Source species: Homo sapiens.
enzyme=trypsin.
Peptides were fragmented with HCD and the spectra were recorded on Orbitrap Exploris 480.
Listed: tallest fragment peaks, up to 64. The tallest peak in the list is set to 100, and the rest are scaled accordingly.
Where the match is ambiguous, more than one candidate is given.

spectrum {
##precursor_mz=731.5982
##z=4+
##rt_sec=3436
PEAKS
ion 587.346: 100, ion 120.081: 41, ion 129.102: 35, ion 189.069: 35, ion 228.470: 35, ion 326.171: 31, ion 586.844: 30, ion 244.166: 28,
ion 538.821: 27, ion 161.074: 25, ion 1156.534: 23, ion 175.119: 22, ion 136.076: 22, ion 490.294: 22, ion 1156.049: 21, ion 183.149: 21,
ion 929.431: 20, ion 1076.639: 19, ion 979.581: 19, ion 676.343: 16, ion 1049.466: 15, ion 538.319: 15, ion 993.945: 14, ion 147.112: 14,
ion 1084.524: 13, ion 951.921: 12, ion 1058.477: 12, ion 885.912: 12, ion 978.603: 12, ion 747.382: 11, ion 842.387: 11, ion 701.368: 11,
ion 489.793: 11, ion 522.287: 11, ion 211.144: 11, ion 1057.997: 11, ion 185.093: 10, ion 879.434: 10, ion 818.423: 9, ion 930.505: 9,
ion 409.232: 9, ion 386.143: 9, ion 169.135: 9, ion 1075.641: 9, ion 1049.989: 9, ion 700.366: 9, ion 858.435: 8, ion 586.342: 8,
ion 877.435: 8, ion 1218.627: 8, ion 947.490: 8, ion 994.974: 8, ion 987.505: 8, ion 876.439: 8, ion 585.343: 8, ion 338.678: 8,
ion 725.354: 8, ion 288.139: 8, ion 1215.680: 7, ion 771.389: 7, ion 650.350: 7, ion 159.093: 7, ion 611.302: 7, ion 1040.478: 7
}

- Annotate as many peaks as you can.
  imm F at 120.081, y1-H2O at 129.102, b2 at 189.069, internal-PLD at 326.171, a2 at 161.074, y20^2 at 1156.049, y16^2 at 929.431, y18-NH3^2 at 1049.466, y17^2 at 993.945, y1 at 147.112, y9 at 1084.524, y15^2 at 885.912, y6 at 747.382, y14^2 at 842.387, y18^2 at 1057.997, y23^3 at 879.434, y7 at 818.423, y12^2 at 725.354, b3 at 288.139, internal-PLDPVQ at 650.350, y10^2 at 611.302

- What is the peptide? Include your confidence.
  GMVPLDPVQESSSFDLHHEATQSHFK, 99%

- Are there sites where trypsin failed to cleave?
  Zero missed sites.